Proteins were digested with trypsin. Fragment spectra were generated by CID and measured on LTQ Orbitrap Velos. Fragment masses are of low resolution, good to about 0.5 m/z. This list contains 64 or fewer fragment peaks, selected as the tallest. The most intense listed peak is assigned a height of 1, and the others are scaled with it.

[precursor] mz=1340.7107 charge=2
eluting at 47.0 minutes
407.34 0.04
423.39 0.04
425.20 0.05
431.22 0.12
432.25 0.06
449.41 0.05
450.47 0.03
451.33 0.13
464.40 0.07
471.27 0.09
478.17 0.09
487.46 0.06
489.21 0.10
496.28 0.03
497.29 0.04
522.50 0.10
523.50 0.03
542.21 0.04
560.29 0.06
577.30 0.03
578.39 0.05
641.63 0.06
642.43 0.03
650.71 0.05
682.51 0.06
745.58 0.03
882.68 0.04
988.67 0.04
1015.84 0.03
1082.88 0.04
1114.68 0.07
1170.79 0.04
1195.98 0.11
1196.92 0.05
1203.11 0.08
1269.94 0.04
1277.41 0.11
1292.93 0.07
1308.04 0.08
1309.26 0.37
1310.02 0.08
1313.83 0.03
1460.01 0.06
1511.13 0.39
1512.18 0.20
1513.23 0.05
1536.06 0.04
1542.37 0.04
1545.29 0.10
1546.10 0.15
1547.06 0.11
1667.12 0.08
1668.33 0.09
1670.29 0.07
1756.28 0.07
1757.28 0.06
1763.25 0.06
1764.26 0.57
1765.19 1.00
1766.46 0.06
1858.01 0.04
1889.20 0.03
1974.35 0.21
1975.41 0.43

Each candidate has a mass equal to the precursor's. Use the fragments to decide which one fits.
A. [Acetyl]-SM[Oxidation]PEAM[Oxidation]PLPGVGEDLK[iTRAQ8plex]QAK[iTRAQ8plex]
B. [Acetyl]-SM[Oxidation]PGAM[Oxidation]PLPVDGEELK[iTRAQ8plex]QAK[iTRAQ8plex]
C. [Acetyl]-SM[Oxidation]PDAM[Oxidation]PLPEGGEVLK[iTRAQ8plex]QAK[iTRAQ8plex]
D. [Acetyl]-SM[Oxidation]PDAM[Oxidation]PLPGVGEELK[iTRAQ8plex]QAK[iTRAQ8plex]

Select D ([Acetyl]-SM[Oxidation]PDAM[Oxidation]PLPGVGEELK[iTRAQ8plex]QAK[iTRAQ8plex]). The matched b and y ions number 7 for A, 10 for B, 13 for C and 15 for D.

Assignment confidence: almost certain
Explained peaks: 451.33 y1, 471.27 b4-H2O, 489.21 b4, 522.50 y2, 523.50 y2 iso1, 542.21 b5-H2O, 560.29 b5, 650.71 y3, 882.68 y11++, 1082.88 y4, 1170.79 b11, 1195.98 y5, 1196.92 y5 iso1, 1203.11 y17++, 1308.04 y6-NH3, 1511.13 y8, 1512.18 y8 iso1, 1667.12 y10, 1764.26 y11, 1974.35 y13